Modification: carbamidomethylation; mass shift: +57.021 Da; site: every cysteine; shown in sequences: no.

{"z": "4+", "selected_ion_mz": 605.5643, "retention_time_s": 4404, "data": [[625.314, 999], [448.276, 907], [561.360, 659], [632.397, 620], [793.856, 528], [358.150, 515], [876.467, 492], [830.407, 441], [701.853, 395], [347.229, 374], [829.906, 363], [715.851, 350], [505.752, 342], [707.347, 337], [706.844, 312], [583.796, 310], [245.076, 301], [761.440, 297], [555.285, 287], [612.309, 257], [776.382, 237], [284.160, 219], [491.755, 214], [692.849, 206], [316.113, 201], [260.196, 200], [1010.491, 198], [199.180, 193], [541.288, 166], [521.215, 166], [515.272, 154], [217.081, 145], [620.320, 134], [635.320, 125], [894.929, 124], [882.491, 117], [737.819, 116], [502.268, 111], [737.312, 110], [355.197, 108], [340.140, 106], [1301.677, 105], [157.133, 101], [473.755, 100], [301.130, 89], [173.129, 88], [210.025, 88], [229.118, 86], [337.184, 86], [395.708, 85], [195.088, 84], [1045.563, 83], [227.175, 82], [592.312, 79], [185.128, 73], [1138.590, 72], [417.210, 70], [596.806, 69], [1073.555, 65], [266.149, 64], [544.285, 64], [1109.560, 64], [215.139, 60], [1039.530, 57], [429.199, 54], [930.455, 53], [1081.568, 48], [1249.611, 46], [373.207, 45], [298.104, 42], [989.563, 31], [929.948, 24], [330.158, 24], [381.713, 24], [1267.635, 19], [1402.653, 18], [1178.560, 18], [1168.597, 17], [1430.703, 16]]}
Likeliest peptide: YGHYVRPHVGTYLDEAITSIK 99%
Modified residues: none; Molecular formula: C111H167N29O32; Calculated mass: 2418.2332 Da; Explained intensity: 68%; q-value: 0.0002; Termini: one end was not made by the enzyme
Assigned peaks:
b11-H2O(2+): 625.314
y4: 448.276
y5: 561.360
y6: 632.397
b3: 358.150
y8: 876.467
b14(2+) M+1: 830.407
y3: 347.229
b14(2+): 829.906
b12(2+): 715.851
b8(2+): 505.752
b12-H2O(2+) M+1: 707.347
b12-H2O(2+): 706.844
b10(2+): 583.796
int(DE): 245.076
y7: 761.440
b9(2+): 555.285
b6: 776.382
int(DEA): 316.113
y2: 260.196
b8: 1010.491
b4: 521.215
int(DE-CO): 217.081
b3-H2O: 340.140
int(AI-CO): 157.133
int(HY): 301.130
int(LD): 229.118
int(GH): 195.088
int(AI): 185.128
b9: 1109.560
int(IT): 215.139
int(LDEA): 429.199
b16(2+) M+1: 930.455
a9: 1081.568
b11-H2O: 1249.611
int(AITS): 373.207
int(DEA-H2O): 298.104
b16(2+): 929.948
a3: 330.158
b11: 1267.635
b12: 1430.703

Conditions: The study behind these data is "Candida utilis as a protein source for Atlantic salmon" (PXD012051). This sample is of Salmo salar origin. Sample conditions: material: blood plasma. The peptides result from digestion with trypsin. Measured on Q Exactive.